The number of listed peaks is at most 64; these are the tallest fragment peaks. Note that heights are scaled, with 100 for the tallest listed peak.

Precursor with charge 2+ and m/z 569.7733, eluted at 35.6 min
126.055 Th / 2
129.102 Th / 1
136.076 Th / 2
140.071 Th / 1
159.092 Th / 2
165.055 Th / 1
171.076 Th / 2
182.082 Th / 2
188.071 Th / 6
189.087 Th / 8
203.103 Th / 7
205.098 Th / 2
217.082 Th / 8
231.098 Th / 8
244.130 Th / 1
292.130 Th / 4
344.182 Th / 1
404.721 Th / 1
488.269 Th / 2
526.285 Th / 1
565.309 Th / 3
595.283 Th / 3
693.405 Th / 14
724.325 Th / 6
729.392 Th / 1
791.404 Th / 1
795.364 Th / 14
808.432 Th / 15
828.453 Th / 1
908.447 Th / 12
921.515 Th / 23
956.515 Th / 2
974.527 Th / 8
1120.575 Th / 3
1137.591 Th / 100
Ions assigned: 182.082: y(1) +Y; 595.283: y(4) +ERQ; 724.325: y(5) +E; 795.364: y(6) +A; 908.447: y(7) +I; 231.098: b(2) +TE; 344.182: b(3) +I; 292.130: y(2)-18; 203.103: a(2); 136.076: imm. Y
Possible peptides:
1. TEIAEERQY - very strong, 99%
Modified residues: none
Formula: C48H75N13O19
Precursor mass error: +1.6 ppm
Bonds covered: 5 of 8
Species: Homo sapiens
Precursor neutral mass: 1137.532 Da

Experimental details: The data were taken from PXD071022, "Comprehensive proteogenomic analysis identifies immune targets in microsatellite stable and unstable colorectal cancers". The sample material stems from Homo sapiens. Experimental condition: material: primary tumor tissue (large intestine); clinical group: colorectal adenocarcinoma; extract: HLA class I peptides (W6/32 immunoprecipitation). Sample preparation did not include digestion with a protease. Spectra were acquired on Orbitrap Ascend.